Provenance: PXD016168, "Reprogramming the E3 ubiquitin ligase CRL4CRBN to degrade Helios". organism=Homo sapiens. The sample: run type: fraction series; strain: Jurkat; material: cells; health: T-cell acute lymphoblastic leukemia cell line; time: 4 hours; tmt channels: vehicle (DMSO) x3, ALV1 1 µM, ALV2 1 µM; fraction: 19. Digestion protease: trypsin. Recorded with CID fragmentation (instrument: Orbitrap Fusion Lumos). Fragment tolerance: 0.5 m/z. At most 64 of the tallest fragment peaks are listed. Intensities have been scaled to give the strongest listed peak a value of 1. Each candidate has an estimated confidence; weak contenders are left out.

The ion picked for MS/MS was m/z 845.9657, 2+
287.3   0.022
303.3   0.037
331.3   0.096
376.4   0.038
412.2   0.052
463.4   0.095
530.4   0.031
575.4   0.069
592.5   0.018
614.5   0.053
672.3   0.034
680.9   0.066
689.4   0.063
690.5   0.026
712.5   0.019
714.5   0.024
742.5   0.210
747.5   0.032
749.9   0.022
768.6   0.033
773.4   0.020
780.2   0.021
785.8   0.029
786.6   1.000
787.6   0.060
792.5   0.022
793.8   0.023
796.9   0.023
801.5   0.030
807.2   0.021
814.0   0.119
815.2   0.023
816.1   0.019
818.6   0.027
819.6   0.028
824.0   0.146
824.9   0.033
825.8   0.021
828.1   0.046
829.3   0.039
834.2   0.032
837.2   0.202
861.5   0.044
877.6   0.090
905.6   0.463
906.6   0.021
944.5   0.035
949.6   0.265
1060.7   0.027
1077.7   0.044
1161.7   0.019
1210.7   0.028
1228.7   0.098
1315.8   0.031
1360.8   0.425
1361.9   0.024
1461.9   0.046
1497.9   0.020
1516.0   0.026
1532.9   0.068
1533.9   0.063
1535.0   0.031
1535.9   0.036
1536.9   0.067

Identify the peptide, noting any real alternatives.
- [TMT6plex]-TPWQYPPESK[TMT6plex] 0.99

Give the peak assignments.
303.3 (a(1)), 331.3 (b(1)), 376.4 (y(1)), 463.4 (y(2)), 575.4 (y(3)-NH3), 592.5 (y(3)), 614.5 (b(3)), 680.9 (y(9)++), 689.4 (y(4)), 690.5 (y(4) 13C), 714.5 (a(4)), 742.5 (b(4)), 768.6 (y(5)-H2O), 786.6 (y(5)), 787.6 (y(5) 13C), 837.2 (precursor-H2O++), 877.6 (a(5)), 905.6 (b(5)), 906.6 (b(5) 13C), 949.6 (y(6)), 1060.7 (y(7)-NH3), 1077.7 (y(7)), 1210.7 (b(8)-H2O), 1228.7 (b(8)), 1315.8 (b(9)), 1360.8 (y(9)), 1361.9 (y(9) 13C)

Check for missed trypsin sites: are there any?
Zero.

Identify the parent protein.
2-hydroxyacyl-CoA lyase 1 (HACL1, Q9UJ83), residues 339 to 348.

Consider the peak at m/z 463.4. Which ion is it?
The signal at m/z 463.4 corresponds to y(2), namely the last 2 residues (SK), charge 1+.